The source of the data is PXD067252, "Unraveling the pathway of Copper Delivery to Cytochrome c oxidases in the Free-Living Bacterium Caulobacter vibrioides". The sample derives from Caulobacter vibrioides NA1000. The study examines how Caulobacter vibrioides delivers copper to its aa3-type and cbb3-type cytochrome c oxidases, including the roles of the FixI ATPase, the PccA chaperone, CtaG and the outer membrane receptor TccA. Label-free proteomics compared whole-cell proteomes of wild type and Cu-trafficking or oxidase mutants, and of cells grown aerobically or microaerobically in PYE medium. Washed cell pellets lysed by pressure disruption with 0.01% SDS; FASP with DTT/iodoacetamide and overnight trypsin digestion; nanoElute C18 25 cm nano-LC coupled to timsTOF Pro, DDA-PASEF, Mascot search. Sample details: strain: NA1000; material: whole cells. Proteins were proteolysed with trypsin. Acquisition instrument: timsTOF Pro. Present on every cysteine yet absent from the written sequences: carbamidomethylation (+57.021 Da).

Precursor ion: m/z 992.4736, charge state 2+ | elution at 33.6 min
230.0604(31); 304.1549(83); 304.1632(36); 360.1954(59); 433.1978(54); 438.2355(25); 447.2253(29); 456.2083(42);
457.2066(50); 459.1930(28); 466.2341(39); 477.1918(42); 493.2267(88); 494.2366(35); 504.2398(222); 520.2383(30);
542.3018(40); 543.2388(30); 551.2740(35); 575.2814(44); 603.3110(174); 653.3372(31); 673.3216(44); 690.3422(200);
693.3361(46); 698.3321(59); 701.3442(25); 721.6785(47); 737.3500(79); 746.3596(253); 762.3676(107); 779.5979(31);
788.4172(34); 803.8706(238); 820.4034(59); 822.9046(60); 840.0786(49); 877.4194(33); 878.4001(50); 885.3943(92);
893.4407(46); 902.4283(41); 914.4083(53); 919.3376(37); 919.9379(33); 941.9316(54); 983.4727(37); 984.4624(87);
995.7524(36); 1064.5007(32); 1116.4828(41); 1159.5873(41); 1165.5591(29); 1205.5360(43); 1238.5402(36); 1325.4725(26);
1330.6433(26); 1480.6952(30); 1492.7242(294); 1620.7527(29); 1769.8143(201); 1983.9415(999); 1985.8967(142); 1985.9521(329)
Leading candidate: TIYDPTAGTGGM[+15.9949]LSVAEER [firm]
Cleavages seen: 12 of 18 | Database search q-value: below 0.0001 | Source protein: site-specific DNA-methyltransferase (adenine-specific) (CCNA_00656, A0A0H3C6A9) | Protein's organism: Caulobacter vibrioides | Neutral mass: 1982.933 Da | Order taken from the database: P5-A7, G10-L13, E18-R19
Assigned peaks: 746.3596 y15++; 803.8706 y16++; 504.2398 y4+; 1769.8143 y17+; 690.3422 y6+; 603.3110 y5+; 762.3676 b7+; 885.3943 y17++; 493.2267 b4+; 737.3500 y15-H2O++; 360.1954 b3-H2O+; 433.1978 y3+; 941.9316 y18++; 673.3216 b6-H2O+; 1205.5360 y12-NH3+; 902.4283 b9-H2O+; 983.4727 precursor-H2O++; 304.1632 y2+; 1064.5007 y10+; 1480.6952 b15+; 447.2253 int. M[+15.9949]LSV; 1165.5591 y11+